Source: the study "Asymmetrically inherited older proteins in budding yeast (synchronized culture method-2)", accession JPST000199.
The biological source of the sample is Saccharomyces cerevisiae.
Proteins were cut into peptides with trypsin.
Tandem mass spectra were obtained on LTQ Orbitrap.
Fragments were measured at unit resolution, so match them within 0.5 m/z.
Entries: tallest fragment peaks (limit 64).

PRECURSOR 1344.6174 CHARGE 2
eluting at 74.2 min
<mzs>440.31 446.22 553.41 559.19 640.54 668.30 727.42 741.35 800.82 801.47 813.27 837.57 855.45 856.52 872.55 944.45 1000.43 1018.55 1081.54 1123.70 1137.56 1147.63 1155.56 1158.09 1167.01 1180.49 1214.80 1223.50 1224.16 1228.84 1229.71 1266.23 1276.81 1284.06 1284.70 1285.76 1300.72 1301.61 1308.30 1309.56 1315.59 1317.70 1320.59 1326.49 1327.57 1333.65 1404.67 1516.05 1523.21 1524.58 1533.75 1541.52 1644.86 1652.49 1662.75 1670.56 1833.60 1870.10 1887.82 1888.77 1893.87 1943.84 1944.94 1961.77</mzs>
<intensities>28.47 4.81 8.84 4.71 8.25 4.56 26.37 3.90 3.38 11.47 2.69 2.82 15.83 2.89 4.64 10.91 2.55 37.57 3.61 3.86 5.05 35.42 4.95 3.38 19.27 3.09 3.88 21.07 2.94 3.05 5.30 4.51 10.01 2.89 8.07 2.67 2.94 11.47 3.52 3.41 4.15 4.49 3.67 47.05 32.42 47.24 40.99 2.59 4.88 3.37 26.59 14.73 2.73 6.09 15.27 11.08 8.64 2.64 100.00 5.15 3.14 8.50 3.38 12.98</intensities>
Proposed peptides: {"EILSNEDPQEEAGEEYQSSLPAPR": 0.99}
Modifications: none
Monoisotopic mass: 2687.2198 Da
Precursor error: +0.1 ppm
Explained intensity: 76%
Bond coverage: 16 of 23
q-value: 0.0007
Order not shown by the fragments: E1-I2, N5-D7, P8-Q9, P21-R24
Peaks accounted for: 1887.82 y17 | 1333.65 y12 | 1404.67 y13 | 1018.55 y9 | 1147.63 y10 | 440.31 y4 | 1533.75 y14 | 727.42 y7 | 1223.50 y22^2 | 1167.01 y21^2 | 855.45 y8 | 1662.75 y15 | 1541.52 b14 | 1961.77 b17 | 801.47 b7 | 1670.56 b15 | 944.45 y17^2 | 1276.81 y11 | 553.41 y5 | 1833.60 b16 | 1943.84 b17-18 | 640.54 y6 | 1284.70 b11 | 1888.77 y17 isotope | 1137.56 b10-18 | 1155.56 b10 | 668.30 b6-18 | 1315.59 y12-18 | 1123.70 y20^2 | 1158.09 y21-18^2 | 1524.58 b14-17 | 856.52 y8 isotope | 837.57 y8-18 | 1644.86 y15-18 | 1285.76 b11 isotope | 1000.43 y9-18